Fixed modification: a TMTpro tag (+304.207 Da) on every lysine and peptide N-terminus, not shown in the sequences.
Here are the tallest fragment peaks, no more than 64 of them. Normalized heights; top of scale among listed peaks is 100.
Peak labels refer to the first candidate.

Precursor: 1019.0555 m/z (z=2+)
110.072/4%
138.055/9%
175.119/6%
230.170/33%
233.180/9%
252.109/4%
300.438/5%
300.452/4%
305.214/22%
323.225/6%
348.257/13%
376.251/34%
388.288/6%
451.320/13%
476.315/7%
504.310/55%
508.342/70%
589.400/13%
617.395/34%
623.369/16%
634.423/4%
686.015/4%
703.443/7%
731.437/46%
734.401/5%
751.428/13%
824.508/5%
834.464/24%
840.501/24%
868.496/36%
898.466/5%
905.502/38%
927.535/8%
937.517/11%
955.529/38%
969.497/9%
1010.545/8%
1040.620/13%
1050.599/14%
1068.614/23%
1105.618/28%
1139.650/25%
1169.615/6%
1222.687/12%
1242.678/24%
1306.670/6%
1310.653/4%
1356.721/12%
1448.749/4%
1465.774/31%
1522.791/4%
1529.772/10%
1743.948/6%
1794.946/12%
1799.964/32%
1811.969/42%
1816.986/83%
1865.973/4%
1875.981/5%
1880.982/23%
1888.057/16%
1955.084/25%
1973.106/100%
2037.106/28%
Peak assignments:
- y1, 451.32
- y2, 508.34
- y3, 623.37
- y4, 751.43
- y5, 898.47
- y6, 969.50
- y8, 1169.62
- y9, 1306.67
- b1, 376.25
- b2, 504.31
- b3, 617.40
- b4, 731.44
- b5, 868.50
- b6, 955.53
- b7, 1068.61
- b8, 1139.65
- b11, 1529.77
- y4-NH3, 734.40
- y5-CH4SO, 834.46
- y6-CH4SO, 905.50
- y8-CH4SO, 1105.62
- y9-CH4SO, 1242.68
- y10-CH4SO, 1356.72
- b6-H2O, 937.52
- b7-H2O, 1050.60
- b9-CH4SO, 1222.69
- b11-CH4SO, 1465.77
- b12-CH4SO, 1522.79
- a1, 348.26
- a2, 476.32
- a3, 589.40
- a4, 703.44
- a5, 840.50
- a6, 927.54
- a7, 1040.62
- precursor-NH3++, 1010.55
- precursor, 2037.11
- int(NH), 252.11
- immonium H, 110.07
- cleaved tag, 305.21
Plausible peptides:
#1 AQINHSIAM[Oxidation]QN[Deamidated]GK (confidence 0.99)
Mods: oxidation on M9 and deamidation on N11
Calculated mass: 2036.0970 Da
Error: -0.3 ppm
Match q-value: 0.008
Protein: Myozenin-2 (MYOZ2, Q9NPC6)
Residues: 79-91
Taxon: Homo sapiens
Neutral mass: 2036.096 Da
Residues whose order the peaks leave open: none

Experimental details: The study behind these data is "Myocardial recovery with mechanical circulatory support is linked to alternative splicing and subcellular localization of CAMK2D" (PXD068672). Sample source (organism): Homo sapiens. The sample: material: left ventricular myocardium. The proteins had been digested by trypsin. Acquisition instrument: Q Exactive HF-X. Fragment m/z values are singly charged equivalents where a charge could be assigned, and as recorded otherwise.